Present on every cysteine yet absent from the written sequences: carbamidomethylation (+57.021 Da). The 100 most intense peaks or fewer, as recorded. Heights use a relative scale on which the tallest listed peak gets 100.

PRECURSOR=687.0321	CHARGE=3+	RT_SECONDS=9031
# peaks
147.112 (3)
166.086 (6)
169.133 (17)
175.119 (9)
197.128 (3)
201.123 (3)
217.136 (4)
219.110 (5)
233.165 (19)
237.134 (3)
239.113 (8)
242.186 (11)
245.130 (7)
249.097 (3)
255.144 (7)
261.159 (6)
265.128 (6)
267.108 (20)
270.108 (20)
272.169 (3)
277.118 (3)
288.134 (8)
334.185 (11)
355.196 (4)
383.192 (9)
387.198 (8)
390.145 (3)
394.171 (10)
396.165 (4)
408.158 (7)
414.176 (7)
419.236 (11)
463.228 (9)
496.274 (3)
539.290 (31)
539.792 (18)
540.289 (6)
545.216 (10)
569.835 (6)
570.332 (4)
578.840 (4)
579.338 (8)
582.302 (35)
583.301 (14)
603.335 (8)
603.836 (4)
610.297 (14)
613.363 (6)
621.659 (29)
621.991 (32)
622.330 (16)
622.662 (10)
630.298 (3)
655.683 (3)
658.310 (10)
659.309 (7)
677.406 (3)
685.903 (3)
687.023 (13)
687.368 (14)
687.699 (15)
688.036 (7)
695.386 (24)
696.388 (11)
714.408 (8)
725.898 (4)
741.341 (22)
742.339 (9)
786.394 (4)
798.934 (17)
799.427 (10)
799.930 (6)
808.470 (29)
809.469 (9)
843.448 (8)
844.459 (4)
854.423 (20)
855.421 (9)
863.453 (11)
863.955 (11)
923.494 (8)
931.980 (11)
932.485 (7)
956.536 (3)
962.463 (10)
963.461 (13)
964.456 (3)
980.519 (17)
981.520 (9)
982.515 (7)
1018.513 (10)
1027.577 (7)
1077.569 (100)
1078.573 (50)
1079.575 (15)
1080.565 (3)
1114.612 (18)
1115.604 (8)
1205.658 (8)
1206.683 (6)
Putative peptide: PVHEFMLKPGDLLYFPR, 99%
PTMs: none | Matched intensity: 73% | Cleavages seen: 15 of 16 | From protein: Ribosomal oxygenase 2 (RIOX2, Q8IUF8) | Neutral mass: 2058.074 Da | Residues whose order the peaks leave open: P1-V2
Assigned peaks: [(1077.57, "y9"), (1078.57, "y9 isotope"), (582.30, "y4"), (621.99, "y15 3+ isotope"), (539.29, "y9 2+"), (808.47, "y6"), (621.66, "y15 3+"), (695.39, "y5"), (741.34, "b6"), (267.11, "int(HE)"), (854.42, "b7"), (270.11, "int(PGD)"), (539.79, "y9 2+ isotope"), (169.13, "a2"), (980.52, "y8"), (798.93, "y13 2+"), (622.33, "y15 3+ 2nd isotope"), (1079.58, "y9 2nd isotope"), (610.30, "b5"), (583.30, "y4 isotope"), (242.19, "int(LK)"), (863.45, "y14 2+"), (419.24, "y3"), (863.96, "y14 2+ isotope"), (696.39, "y5 isotope"), (334.19, "b3"), (931.98, "y15 2+"), (622.66, "y15 3+ 3rd isotope"), (545.22, "int(HEFM)"), (855.42, "b7 isotope"), (175.12, "y1"), (809.47, "y6 isotope"), (383.19, "int(PGDL)"), (742.34, "b6 isotope"), (981.52, "y8 isotope"), (463.23, "b4"), (239.11, "int(HE-CO)"), (923.49, "y7"), (603.34, "y10 2+"), (1205.66, "y10"), (932.49, "y15 2+ isotope"), (255.14, "y2-NH3"), (414.18, "int(HEF)"), (982.52, "y8 2nd isotope"), (408.16, "int(EFM)"), (245.13, "int(ML)"), (540.29, "y9 2+ 2nd isotope"), (396.17, "int(HEF-H2O)"), (217.14, "int(ML-CO)"), (603.84, "y10 2+ isotope"), (249.10, "int(HE-H2O)"), (197.13, "b2"), (390.15, "int(EFM-H2O)"), (496.27, "int(PGDLL)"), (237.13, "int(VH)"), (277.12, "int(EF)"), (272.17, "y2")]

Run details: Organism(s): Homo sapiens. The sample: strain: K562; treatment: none (nuclear proteome); extract: nuclear extract, FASP digest; method: label-free, SAX fractionation; fraction: SAX pH 4. Digested with trypsin. Fragmentation: HCD.